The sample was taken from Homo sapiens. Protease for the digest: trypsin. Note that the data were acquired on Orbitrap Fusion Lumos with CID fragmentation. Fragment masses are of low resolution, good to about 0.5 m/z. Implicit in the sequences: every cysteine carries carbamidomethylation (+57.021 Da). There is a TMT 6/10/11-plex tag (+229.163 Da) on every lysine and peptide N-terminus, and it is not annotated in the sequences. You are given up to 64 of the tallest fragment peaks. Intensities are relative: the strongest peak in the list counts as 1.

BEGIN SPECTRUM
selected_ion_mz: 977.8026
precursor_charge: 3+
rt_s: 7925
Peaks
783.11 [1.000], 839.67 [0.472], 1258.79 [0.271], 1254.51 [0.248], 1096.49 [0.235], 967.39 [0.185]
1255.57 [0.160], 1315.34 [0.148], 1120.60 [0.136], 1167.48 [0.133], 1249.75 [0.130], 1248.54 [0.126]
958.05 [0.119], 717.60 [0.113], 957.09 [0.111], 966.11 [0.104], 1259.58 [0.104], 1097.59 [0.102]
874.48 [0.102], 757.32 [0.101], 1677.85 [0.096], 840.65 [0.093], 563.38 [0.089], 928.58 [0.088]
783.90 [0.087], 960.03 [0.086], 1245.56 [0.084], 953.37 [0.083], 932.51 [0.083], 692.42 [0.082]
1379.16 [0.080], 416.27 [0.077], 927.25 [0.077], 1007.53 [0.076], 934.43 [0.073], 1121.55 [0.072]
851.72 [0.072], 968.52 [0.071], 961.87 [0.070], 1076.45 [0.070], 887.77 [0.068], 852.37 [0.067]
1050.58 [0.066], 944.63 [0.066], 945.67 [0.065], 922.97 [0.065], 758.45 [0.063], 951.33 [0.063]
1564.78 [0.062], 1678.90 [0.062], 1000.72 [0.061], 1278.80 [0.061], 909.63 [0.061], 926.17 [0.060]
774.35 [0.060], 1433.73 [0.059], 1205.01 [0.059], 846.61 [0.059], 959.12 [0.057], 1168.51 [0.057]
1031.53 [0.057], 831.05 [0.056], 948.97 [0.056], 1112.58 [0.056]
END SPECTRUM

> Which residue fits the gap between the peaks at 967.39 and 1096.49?
Here the gap is 129.10, a match for glutamate (E) with its residue mass of 129.04.

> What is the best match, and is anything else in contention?
VNWQSYLQGQMISAEDCEFIQR (near certain)

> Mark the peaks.
416.27 is y(3) | 563.38 is y(4) | 692.42 is y(5) | 757.32 is b(4) | 758.45 is b(4) 13C | 783.11 is b(11)²⁺ | 839.67 is b(12)²⁺ | 852.37 is y(6) | 909.63 is b(14)-H2O²⁺ | 967.39 is y(7) | 968.52 is y(7) 13C | 1007.53 is b(6) | 1031.53 is b(16)-H2O²⁺ | 1096.49 is y(8) | 1097.59 is y(8) 13C | 1120.60 is b(7) | 1121.55 is b(7) 13C | 1167.48 is y(9) | 1168.51 is y(9) 13C | 1245.56 is y(20)²⁺ | 1248.54 is b(8) | 1249.75 is b(19)-H2O²⁺ | 1254.51 is y(10) | 1255.57 is y(10) 13C | 1258.79 is b(19)²⁺ | 1315.34 is b(20)²⁺ | 1379.16 is b(21)²⁺ | 1433.73 is b(10) | 1564.78 is b(11) | 1677.85 is b(12) | 1678.90 is b(12) 13C

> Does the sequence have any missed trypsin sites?
There are none.

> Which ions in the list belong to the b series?
b4, b6, b7, b8, b10, b11, b12, b19, b20 and b21.

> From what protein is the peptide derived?
V-type proton ATPase subunit H (ATP6V1H, Q9UI12), residues 31 to 52.